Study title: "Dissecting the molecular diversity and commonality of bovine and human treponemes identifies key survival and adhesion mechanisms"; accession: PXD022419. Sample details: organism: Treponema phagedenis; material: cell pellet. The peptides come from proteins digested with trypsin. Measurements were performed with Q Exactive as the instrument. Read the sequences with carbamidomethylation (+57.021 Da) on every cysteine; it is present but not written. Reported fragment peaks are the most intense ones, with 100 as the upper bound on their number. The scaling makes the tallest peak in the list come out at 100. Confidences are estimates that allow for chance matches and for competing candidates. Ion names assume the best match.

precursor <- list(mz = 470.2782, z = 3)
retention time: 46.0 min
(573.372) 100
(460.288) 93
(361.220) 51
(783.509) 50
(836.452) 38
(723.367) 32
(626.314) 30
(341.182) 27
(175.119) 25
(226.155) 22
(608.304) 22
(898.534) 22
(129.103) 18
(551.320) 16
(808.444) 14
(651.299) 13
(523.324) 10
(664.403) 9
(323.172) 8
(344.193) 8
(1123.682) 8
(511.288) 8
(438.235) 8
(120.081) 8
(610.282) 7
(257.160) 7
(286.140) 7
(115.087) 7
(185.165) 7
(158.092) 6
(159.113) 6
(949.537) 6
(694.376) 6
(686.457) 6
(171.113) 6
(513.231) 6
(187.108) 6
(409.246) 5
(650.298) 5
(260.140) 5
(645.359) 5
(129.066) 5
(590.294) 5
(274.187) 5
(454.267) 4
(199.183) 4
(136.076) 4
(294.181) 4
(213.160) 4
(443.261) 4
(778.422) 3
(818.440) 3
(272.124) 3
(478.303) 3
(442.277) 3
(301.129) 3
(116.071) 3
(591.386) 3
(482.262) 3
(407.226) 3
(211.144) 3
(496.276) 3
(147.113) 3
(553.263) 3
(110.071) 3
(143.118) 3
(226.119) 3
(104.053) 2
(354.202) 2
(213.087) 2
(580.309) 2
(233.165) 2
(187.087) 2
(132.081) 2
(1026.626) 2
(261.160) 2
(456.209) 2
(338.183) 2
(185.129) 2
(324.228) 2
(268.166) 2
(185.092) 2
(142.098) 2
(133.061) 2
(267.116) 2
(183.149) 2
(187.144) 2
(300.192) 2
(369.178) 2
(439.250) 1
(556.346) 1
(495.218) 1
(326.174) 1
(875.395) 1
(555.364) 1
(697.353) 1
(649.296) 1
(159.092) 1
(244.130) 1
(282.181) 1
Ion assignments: y1 +R at 175.12; y2 +V at 274.19; y3 +S at 361.22; y4 +V at 460.29; y5 +L at 573.37; y6 +L at 686.46; y7 +P at 783.51; y8 +D at 898.53; y9 +K at 1026.63; y10 +P at 1123.68; b2 +LG at 171.11; b3 +D at 286.14; b5 +PK at 511.29; b6 +D at 626.31; b7 +P at 723.37; b8 +L at 836.45; b9 +L at 949.54; y1-NH3 at 158.09; y2-NH3 at 257.16; y3-NH3 at 344.19; y4-H2O at 442.28; y4-NH3 at 443.26; y5-H2O at 555.36; y5-NH3 at 556.35; b6-H2O at 608.30; b8-H2O at 818.44; a2 at 143.12; internal VS-CO at 159.11; internal PL-CO at 183.15; internal DP-CO at 185.09; internal LV-CO at 185.17; internal VS at 187.11; internal PL at 211.14; internal DP at 213.09; internal LV at 213.16; internal PK at 226.16; internal KD at 244.13; internal LVS-H2O at 282.18; internal LVS at 300.19; internal PLL at 324.23; internal DPL at 326.17; internal DPK at 341.18; internal PKDP at 438.24; internal KDPL at 454.27; internal DPKD at 456.21; internal PKDPL at 551.32; internal PKDPLL at 664.40
Call: LGDPKDPLLVSVR, 99%
Formula: C63H109N17O19
Monoisotopic mass: 1407.8086 Da
Intensity explained: 76%
Bonds covered: 11 of 12
Order not shown by the fragments: L1-G2